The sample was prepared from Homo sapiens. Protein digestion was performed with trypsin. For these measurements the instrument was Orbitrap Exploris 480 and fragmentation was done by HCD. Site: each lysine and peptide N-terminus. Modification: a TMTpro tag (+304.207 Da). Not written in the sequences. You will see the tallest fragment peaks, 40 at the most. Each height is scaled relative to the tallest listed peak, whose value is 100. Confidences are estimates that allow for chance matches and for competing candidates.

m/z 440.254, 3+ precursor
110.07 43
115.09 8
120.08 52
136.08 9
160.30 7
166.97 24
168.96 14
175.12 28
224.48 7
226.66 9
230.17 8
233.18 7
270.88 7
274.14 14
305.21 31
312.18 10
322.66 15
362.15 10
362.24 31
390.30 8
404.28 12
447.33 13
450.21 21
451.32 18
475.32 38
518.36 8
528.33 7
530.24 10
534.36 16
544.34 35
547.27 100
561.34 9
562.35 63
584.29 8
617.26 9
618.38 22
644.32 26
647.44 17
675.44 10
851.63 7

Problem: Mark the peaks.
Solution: y1 (175.12), y5²⁺ (274.14), tag ion (305.21), y6²⁺ (322.66), y3-NH3 (362.15), b1 (362.24), a2 (447.33), y4 (450.21), b2 (475.32), y5-NH3 (530.24), a3 (534.36), b3-H2O (544.34), y5 (547.27), b3 (562.35), y6 (644.32), a4 (647.44), b4 (675.44)

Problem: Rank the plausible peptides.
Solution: GLSLPPACTR (0.99)

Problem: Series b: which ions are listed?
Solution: b1, b2, b3 and b4.